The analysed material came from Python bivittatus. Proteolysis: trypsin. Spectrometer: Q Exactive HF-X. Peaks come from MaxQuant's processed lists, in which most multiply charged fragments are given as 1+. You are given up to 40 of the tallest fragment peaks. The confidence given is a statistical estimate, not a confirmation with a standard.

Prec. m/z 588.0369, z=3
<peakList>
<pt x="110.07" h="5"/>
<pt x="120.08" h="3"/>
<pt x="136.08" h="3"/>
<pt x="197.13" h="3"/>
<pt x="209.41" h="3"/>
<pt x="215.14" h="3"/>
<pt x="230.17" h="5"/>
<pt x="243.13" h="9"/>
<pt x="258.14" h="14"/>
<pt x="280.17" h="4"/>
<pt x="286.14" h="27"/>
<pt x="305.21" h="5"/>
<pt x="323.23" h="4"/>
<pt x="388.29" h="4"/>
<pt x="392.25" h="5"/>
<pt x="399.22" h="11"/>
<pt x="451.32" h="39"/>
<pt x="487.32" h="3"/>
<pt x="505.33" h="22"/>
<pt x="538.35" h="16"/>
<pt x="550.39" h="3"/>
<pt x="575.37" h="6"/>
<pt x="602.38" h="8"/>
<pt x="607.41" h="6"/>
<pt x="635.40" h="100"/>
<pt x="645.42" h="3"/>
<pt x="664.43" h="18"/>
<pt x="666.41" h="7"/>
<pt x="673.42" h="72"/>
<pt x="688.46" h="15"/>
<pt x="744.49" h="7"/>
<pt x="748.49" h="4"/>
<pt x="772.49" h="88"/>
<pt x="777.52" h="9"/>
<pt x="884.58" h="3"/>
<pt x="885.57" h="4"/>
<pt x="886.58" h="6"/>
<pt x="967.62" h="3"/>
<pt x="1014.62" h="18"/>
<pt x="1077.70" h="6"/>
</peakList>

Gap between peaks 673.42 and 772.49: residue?
The step is 99.07; valine (V) has residue mass 99.07 and matches it.

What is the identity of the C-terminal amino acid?
K = lysine.

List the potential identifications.
#1 [TMTpro]-SLPAVLEIPSK[TMTpro] (confident, 99%)

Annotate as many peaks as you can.
- y3, 635.40
- b5, 772.49
- b4, 673.42
- y1, 451.32
- b2, 505.33
- b7, 1014.62
- y2, 538.35
- internal-LE, 243.13
- b3, 602.38
- a5, 744.49
- cleaved tag, 305.21
- b1, 392.25
- y4, 748.49
- b6, 885.57
- internal-LE-CO, 215.14
- a4, 645.42
- b2-H2O, 487.32